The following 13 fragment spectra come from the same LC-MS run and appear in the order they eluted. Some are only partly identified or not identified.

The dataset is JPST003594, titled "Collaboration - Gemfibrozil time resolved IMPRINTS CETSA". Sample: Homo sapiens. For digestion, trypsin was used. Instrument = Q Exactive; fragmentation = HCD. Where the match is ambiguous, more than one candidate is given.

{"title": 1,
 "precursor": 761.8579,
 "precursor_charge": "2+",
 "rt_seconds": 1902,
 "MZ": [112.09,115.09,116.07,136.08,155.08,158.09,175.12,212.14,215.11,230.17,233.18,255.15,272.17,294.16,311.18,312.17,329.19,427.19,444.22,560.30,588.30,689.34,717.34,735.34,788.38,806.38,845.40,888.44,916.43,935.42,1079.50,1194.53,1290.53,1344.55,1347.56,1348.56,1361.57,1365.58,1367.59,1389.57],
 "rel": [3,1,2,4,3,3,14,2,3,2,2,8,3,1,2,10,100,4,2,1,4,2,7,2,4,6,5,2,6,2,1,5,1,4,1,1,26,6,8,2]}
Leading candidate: [TMTpro]-D[Dehydrated]GEEAGAYDGPR [0.75] or [TMTpro]-DGE[Dehydrated]EAGAYDGPR [0.10]
Protein's organism: Homo sapiens
Ions assigned, taking the likeliest candidate:
112.09	immonium R-17
136.08	immonium Y
155.08	int(GP)
158.09	y1-17
175.12	y1
255.15	y2-17
272.17	y2
311.18	y3-18
312.17	y3-17
329.19	y3
427.19	y4-17
444.22	y4
560.30	a3
588.30	b3
689.34	a4
717.34	b4
735.34	y7
788.38	b5
806.38	y8
845.40	b6
888.44	a7
916.43	b7
935.42	y9
1079.50	b8
1194.53	b9

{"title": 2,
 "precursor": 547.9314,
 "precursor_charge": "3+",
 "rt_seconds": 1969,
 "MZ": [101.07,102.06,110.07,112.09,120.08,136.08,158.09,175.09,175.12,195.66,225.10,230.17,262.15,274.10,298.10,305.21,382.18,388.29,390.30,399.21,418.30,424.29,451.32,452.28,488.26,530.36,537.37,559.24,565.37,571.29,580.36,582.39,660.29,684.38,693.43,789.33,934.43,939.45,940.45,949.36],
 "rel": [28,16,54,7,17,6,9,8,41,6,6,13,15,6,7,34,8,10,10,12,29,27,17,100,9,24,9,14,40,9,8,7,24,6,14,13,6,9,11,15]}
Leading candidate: [TMTpro]-FLQC[Carbamidomethyl]ETC[Carbamidomethyl]HSR [0.99]
Precursor error: -0.0 ppm
Backbone bonds with an ion: 9 of 9
Protein's organism: Homo sapiens
Specificity: one end was not made by the enzyme
Stretches of unproven order: none
Ions assigned:
101.07	immonium Q
102.06	immonium E
110.07	immonium H
112.09	immonium R-17
120.08	immonium F
158.09	y1-17
175.12	y1
225.10	int(HS)
262.15	y2
298.10	int(C[Carbamidomethyl]H)
305.21	whole tag
382.18	y3-17
399.21	y3
424.29	a1
452.28	b1
537.37	a2
559.24	y4
565.37	b2
660.29	y5
693.43	b3
789.33	y6
949.36	y7

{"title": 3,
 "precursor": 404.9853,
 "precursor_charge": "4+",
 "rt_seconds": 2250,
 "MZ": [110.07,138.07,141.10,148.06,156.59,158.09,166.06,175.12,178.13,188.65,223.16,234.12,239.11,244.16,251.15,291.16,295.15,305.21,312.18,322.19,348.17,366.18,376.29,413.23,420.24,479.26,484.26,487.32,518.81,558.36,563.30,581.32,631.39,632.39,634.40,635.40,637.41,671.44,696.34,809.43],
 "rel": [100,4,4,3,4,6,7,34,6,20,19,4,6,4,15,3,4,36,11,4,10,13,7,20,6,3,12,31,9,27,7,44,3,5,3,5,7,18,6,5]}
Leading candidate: [TMTpro]-VT[Dehydrated]AIHIDPATHR [0.90]
Precursor error: +0.1 ppm
Backbone bonds with an ion: 10 of 11
Protein's organism: Homo sapiens
Stretches of unproven order: V1-T2
Ions assigned:
110.07	immonium H
156.59	y2^2
158.09	y1-17
175.12	y1
223.16	int(IH-28)
234.12	y4-17^2
239.11	int(TH)
251.15	int(IH)
291.16	y5^2
295.15	y2-17
305.21	whole tag
312.18	y2
322.19	int(AIH)
366.18	int(HID)
376.29	a1
413.23	y3
479.26	int(IHID)
484.26	y4
487.32	b2
518.81	b7^2
558.36	b3
563.30	y5-18
581.32	y5
671.44	b4
696.34	y6
809.43	y7

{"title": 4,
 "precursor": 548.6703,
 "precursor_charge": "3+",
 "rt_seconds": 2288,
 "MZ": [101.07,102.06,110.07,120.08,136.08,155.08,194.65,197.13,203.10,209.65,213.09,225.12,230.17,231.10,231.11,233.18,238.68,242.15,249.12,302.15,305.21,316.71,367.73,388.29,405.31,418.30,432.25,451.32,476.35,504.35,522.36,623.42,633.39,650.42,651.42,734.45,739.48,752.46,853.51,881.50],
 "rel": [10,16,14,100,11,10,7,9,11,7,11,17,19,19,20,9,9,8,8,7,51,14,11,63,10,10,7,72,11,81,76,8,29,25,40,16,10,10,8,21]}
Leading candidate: K[TMTpro]AFTELQAK[TMTpro] [0.98]
Precursor error: -0.8 ppm
Backbone bonds with an ion: 7 of 8
Protein's organism: Homo sapiens
Stretches of unproven order: K1-A2
Ions assigned:
101.07	immonium Q
102.06	immonium E
120.08	immonium F
203.10	int(TE-28)
213.09	int(TE-18)
231.10	int(TE)
231.11	int(FT-18)
242.15	int(LQ)
249.12	int(FT)
305.21	whole tag
367.73	b4-18^2
405.31	a1
432.25	b5-18^2
451.32	y1
476.35	a2
504.35	b2
522.36	y2
623.42	a3
633.39	y3-17
650.42	y3
651.42	b3
734.45	b4-18
752.46	b4
853.51	a5
881.50	b5

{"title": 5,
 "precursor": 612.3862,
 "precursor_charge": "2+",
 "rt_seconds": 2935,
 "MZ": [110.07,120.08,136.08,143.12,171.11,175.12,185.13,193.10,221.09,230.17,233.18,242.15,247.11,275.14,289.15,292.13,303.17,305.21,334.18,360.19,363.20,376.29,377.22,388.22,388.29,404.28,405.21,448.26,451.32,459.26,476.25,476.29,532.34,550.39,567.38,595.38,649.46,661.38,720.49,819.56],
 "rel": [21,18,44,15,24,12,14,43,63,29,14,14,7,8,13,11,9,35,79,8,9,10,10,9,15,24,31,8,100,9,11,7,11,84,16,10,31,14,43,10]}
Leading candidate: GYLAVAVVK[TMTpro] [0.99]
Precursor error: -2.6 ppm
Backbone bonds with an ion: 7 of 8
Protein's organism: Bos taurus
Stretches of unproven order: G1-Y2
Ions assigned:
136.08	immonium Y
143.12	int(AV-28)
171.11	int(AV)
185.13	int(LA)
193.10	a2
221.09	b2
242.15	int(AVA)
305.21	whole tag
334.18	b3
377.22	a4
405.21	b4
451.32	y1
550.39	y2
649.46	y3
720.49	y4
819.56	y5

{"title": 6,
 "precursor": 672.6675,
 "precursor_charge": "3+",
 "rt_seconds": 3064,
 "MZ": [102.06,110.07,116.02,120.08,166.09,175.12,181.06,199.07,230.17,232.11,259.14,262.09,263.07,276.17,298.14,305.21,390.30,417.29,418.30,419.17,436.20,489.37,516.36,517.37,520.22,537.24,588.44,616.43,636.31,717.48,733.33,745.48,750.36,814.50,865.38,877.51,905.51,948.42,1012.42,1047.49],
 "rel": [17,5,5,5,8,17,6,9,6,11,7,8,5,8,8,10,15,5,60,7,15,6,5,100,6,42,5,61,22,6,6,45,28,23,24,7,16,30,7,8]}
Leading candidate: [TMTpro]-LVVEC[Carbamidomethyl]VM[Oxidation]N[Deamidated]NVTC[Carbamidomethyl]TR [0.99]
Precursor error: -0.2 ppm
Backbone bonds with an ion: 13 of 13
Protein's organism: Homo sapiens
Stretches of unproven order: none
Ions assigned:
102.06	immonium E
175.12	y1
259.14	y2-17
262.09	int(TC[Carbamidomethyl])
263.07	int(M[Oxidation]N[Deamidated])
276.17	y2
305.21	whole tag
390.30	a1
418.30	b1
419.17	y3-17
436.20	y3
489.37	a2
517.37	b2
520.22	y4-17
537.24	y4
588.44	a3
616.43	b3
636.31	y5
717.48	a4
733.33	y6-17
745.48	b4
750.36	y6
865.38	y7
877.51	a5
905.51	b5
948.42	y8-64
1012.42	y8
1047.49	y9-64

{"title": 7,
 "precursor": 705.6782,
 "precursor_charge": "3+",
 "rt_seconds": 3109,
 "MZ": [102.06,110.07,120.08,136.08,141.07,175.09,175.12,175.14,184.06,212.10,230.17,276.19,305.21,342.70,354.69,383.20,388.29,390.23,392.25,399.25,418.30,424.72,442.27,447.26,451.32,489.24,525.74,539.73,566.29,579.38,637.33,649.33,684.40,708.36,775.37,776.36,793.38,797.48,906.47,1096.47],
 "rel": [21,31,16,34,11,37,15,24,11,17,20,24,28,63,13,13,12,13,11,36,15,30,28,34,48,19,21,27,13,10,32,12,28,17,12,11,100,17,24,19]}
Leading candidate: not identified

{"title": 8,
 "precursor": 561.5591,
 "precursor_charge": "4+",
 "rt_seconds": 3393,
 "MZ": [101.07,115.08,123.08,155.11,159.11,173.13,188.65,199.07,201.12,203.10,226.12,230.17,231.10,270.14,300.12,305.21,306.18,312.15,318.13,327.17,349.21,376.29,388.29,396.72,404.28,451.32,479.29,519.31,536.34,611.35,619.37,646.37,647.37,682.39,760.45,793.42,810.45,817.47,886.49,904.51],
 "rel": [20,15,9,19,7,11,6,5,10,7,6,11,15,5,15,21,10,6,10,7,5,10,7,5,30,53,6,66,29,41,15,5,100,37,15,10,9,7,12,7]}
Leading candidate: [TMTpro]-VN[Deamidated]QIGSVTESLQAC[Carbamidomethyl]K[TMTpro] [0.80] or [TMTpro]-VN[Deamidated]QIGSVTESIQAC[Carbamidomethyl]K[TMTpro] [0.20]
Ions assigned, taking the likeliest candidate:
101.07	immonium Q
173.13	int(VT-28)
201.12	int(VT)
203.10	int(TE-28)
231.10	int(TE)
300.12	int(TES-18)
305.21	whole tag
306.18	y2^2
318.13	int(TES)
376.29	a1
404.28	b1
451.32	y1
519.31	b2
611.35	y2
619.37	a3
647.37	b3
682.39	y3
760.45	b4
793.42	y4-17
810.45	y4
817.47	b5
886.49	b6-18
904.51	b6

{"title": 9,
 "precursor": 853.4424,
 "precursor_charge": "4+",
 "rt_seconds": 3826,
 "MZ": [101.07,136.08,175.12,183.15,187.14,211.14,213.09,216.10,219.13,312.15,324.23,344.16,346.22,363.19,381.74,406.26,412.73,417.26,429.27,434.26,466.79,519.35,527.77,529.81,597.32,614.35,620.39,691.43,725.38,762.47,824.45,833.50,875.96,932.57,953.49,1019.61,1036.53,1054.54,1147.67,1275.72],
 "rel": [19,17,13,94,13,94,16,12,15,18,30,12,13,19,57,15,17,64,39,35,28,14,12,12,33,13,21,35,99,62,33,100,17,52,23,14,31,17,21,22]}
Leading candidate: [TMTpro]-EYQVETIVDTLC[Carbamidomethyl]TNM[Oxidation]LSDK[TMTpro]EQLR picked at isotope +1 [0.90]
Backbone bonds with an ion: 7 of 22
Protein's organism: Homo sapiens
Stretches of unproven order: I7-L22
Ions assigned:
101.07	immonium Q
136.08	immonium Y
175.12	y1
406.26	a1
434.26	b1
597.32	b2
725.38	b3
824.45	b4
953.49	b5
1036.53	b6-18
1054.54	b6
1275.72	y8-17

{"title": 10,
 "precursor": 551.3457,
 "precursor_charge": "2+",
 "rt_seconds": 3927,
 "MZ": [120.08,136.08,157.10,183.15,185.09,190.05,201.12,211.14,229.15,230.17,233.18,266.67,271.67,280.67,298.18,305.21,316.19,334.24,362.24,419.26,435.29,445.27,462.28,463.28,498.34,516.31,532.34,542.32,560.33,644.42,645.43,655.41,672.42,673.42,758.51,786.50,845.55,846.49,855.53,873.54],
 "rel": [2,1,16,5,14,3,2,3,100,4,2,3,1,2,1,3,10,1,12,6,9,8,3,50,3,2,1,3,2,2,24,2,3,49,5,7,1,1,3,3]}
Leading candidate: [TMTpro]-GTPLISPL [0.99]
Precursor error: +0.2 ppm
Backbone bonds with an ion: 6 of 7
Protein's organism: Homo sapiens
Specificity: one end was not made by the enzyme
Stretches of unproven order: P7-L8
Ions assigned:
157.10	int(SP-28)
185.09	int(SP)
201.12	int(IS)
211.14	y2-18
229.15	y2
298.18	y3-18
305.21	whole tag
316.19	y3
334.24	a1
362.24	b1
435.29	a2
445.27	b2-18
463.28	b2
532.34	a3
542.32	b3-18
560.33	b3
645.43	a4
655.41	b4-18
673.42	b4
758.51	a5
786.50	b5
855.53	b6-18
873.54	b6

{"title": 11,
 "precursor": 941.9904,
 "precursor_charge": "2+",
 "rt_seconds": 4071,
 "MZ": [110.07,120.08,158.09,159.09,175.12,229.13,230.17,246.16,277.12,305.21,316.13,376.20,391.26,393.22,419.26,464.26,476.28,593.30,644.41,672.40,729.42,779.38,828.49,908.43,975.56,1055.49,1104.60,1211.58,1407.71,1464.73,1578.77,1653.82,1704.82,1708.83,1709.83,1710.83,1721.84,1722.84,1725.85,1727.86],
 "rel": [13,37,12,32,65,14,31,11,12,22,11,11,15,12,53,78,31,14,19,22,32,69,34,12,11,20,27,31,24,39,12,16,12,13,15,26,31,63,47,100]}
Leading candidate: [TMTpro]-NGPVGVFEWEAFAR [0.99]
Precursor error: -1.9 ppm
Backbone bonds with an ion: 12 of 13
Protein's organism: Homo sapiens
Specificity: one end was not made by the enzyme
Stretches of unproven order: P3-V4
Ions assigned:
120.08	immonium F
158.09	y1-17
159.09	immonium W
175.12	y1
229.13	y2-17
246.16	y2
277.12	int(FE)
305.21	whole tag
316.13	int(EW)
376.20	y3-17
391.26	a1
393.22	y3
419.26	b1
464.26	y4
476.28	b2
593.30	y5
644.41	a4
672.40	b4
729.42	b5
779.38	y6
828.49	b6
908.43	y7
975.56	b7
1055.49	y8
1104.60	b8
1211.58	y10
1407.71	y12
1464.73	y13

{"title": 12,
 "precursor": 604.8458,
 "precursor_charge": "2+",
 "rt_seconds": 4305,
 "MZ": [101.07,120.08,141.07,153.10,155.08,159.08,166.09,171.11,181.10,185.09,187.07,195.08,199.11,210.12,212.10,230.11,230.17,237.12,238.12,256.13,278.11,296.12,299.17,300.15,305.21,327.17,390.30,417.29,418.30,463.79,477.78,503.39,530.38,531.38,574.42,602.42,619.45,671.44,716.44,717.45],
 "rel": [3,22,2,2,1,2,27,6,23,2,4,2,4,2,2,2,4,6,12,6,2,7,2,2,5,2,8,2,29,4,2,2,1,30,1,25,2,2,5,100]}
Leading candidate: [TMTpro]-LLADPTGAF [0.98]
Precursor error: -0.2 ppm
Backbone bonds with an ion: 6 of 8
Protein's organism: Homo sapiens
Specificity: one end was not made by the enzyme
Stretches of unproven order: P5-G7
Ions assigned:
120.08	immonium F
141.07	int(TG-18)
159.08	int(TG)
166.09	y1
171.11	int(PT-28)
181.10	int(PT-18)
187.07	int(AD)
199.11	int(PT)
212.10	int(TGA-18)
230.11	int(TGA)
237.12	y2
238.12	int(PTG-18)
256.13	int(PTG)
300.15	int(LAD)
305.21	whole tag
327.17	int(PTGA)
390.30	a1
418.30	b1
503.39	a2
531.38	b2
574.42	a3
602.42	b3
717.45	b4

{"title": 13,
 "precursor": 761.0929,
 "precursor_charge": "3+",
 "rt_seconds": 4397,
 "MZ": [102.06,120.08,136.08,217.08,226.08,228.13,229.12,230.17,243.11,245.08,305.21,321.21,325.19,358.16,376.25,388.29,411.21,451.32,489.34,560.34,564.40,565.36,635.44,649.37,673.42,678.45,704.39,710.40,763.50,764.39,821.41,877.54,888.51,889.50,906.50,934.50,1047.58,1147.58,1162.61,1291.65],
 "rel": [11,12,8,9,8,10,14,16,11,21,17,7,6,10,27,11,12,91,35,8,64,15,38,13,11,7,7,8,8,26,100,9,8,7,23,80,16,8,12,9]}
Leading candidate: [TMTpro]-ALC[Carbamidomethyl]DGLIDELNQALK[TMTpro] [0.99]
Precursor error: -3.3 ppm
Backbone bonds with an ion: 14 of 14
Protein's organism: Homo sapiens
Specificity: one end was not made by the enzyme
Stretches of unproven order: none
Ions assigned:
102.06	immonium E
217.08	int(DE-28)
228.13	int(LN)
229.12	int(ID)
243.11	int(NQ)
245.08	int(DE)
305.21	whole tag
358.16	int(IDE)
376.25	b1
451.32	y1
489.34	b2
560.34	y7^2
564.40	y2
635.44	y3
649.37	b3
763.50	y4
764.39	b4
821.41	b5
877.54	y5
906.50	a6
934.50	b6
1047.58	b7
1162.61	b8
1291.65	b9